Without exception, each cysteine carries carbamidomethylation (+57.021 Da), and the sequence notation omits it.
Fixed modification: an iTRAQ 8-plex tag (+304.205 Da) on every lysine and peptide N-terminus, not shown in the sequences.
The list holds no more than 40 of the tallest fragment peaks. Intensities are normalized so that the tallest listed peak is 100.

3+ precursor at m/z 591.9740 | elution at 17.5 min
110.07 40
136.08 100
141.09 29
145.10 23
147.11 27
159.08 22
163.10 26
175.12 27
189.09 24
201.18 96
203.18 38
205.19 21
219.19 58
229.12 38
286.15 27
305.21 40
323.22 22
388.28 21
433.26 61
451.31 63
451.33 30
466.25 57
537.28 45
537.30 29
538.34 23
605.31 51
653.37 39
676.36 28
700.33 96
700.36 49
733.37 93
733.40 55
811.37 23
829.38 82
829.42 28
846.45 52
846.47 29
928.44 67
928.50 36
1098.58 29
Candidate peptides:
1. QGN(+0.98)AGIVEYAYQR (confidence 90%)
Modifications: deamidation on N3
Theoretical neutral mass: 1772.9000 Da
Precursor mass error: +0.1 ppm
Share of listed intensity explained: 53%
Peaks accounted for: y1 at 175.12, y3 at 466.25, y4 at 537.28, y5 at 700.33, y6 at 829.38, y7 at 928.44, y9 at 1098.58, b1 at 433.26, b3 at 605.31, b4 at 676.36, b5 at 733.37, b6 at 846.47, y2-NH3 at 286.15, y6-H2O at 811.37, b6-NH3 at 829.42, b7-NH3 at 928.50, VE internal at 229.12, imm Y at 136.08

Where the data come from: Sample species: Arachis hypogaea. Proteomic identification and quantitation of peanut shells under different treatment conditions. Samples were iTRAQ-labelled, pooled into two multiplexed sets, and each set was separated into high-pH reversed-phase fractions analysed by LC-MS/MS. Sample conditions: run type: fraction series; material: shell; extract: high-pH reversed-phase peptide fraction; itraq channels: mixed treatment conditions. Enzyme: trypsin. The spectra were recorded on TripleTOF 5600.